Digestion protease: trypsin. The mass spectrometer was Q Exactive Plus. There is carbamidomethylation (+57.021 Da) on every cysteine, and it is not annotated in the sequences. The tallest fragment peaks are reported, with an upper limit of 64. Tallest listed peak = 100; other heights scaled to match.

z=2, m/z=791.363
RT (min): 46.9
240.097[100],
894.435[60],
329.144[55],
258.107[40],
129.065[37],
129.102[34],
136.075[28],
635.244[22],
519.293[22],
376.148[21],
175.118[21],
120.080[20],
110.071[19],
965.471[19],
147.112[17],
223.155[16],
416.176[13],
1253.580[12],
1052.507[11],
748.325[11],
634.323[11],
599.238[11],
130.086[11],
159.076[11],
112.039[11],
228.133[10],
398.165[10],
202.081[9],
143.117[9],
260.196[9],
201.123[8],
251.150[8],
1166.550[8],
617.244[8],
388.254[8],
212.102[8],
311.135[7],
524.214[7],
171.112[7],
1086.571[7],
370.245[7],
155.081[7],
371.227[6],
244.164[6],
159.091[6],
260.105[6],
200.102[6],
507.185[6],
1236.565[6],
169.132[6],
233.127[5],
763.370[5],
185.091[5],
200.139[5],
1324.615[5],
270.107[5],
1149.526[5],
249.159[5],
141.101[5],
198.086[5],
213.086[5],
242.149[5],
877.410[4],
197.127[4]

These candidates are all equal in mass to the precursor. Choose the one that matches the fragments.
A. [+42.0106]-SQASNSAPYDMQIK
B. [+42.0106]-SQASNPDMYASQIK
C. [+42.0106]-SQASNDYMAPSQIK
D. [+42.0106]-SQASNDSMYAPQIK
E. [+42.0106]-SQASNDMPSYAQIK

Candidate A. Counting the matched b and y ions gives 15 for A, 10 for B, 10 for C, 10 for D and 10 for E.

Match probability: 0.99
Peak assignments: 147.112 y1 +K, 260.196 y2 +I, 388.254 y3 +Q, 519.293 y4 +M, 634.323 y5 +D, 894.435 y7 +PY, 965.471 y8 +A, 1052.507 y9 +S, 1166.550 y10 +N, 1253.580 y11 +S, 1324.615 y12 +A, 258.107 b2 +[+42.0106]-SQ, 329.144 b3 +A, 416.176 b4 +S, 617.244 b6 +NS, 129.102 y1-H2O, 130.086 y1-NH3, 370.245 y3-H2O, 371.227 y3-NH3, 877.410 y7-NH3, 1149.526 y10-NH3, 240.097 b2-H2O, 311.135 b3-H2O, 398.165 b4-H2O, 599.238 b6-H2O, 159.076 internal AS, 200.102 internal QA, 202.081 internal SN, 242.149 internal QI, 260.105 internal MQ, 376.148 internal PYD, 507.185 internal PYDM, 635.244 internal PYDMQ, 748.325 internal PYDMQI, 136.075 Y immonium